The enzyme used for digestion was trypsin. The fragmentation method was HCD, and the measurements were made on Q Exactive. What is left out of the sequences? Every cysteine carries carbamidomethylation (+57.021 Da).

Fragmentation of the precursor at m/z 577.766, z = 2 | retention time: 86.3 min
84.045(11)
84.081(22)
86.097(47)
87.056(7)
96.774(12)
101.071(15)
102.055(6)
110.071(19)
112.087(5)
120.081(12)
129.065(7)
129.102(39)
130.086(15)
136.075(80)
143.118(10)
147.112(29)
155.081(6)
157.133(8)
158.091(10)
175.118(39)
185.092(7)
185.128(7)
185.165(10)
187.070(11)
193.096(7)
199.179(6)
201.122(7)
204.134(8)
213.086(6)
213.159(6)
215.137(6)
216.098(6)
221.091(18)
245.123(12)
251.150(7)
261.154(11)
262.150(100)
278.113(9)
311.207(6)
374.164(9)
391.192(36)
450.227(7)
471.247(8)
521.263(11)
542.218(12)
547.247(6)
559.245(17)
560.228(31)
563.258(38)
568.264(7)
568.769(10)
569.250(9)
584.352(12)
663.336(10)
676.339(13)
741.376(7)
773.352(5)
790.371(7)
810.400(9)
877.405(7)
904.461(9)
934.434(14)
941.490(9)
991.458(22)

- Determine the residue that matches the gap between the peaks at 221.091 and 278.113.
  The spacing of 57.022 matches glycine (G), whose residue mass is 57.021.

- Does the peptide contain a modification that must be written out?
  No, there is none to report.

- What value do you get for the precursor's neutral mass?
  1153.517 Da, obtained as 2 × (m/z − 1.00728).

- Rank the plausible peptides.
  1) YGGSNLGNMGGK (very high)

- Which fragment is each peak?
    84.081 imm(K-NH3)
  86.097 imm(L/I)
  87.056 imm(N)
  129.102 y1-H2O
  130.086 y1-NH3
  136.075 imm(Y)
  147.112 y1
  193.096 a2
  204.134 y2
  221.091 b2
  261.154 y3
  278.113 b3
  563.258 y6
  569.250 precursor-NH3 2+
  676.339 y7
  773.352 y8-NH3
  934.434 y10
  991.458 y11

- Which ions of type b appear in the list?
  b2 and b3.

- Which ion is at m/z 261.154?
  The peak at m/z 261.154 is y3: the last 3 residues (GGK), charge 1+.